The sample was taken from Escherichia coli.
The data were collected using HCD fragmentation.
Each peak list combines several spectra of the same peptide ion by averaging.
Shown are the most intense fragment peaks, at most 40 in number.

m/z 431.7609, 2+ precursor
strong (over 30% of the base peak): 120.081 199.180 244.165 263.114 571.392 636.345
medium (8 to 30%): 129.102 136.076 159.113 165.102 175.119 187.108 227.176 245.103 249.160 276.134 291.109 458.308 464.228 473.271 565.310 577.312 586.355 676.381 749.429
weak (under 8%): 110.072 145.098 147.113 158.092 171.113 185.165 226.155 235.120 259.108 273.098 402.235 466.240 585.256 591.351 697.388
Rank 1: IIAVQYR
Estimated confidence: 0.99
Mods: none
Chemical formula: C40H67N11O10
Monoisotopic mass: 861.5072 Da
Bond coverage: 5 of 6
Residues the ladder does not order: Q5-Y6
Peak annotations: 175.119 (y1); 466.240 (y3); 565.310 (y4); 636.345 (y5); 749.429 (y6); 227.176 (b2); 158.092 (y1-17); 199.180 (a2); 136.076 (immonium Y)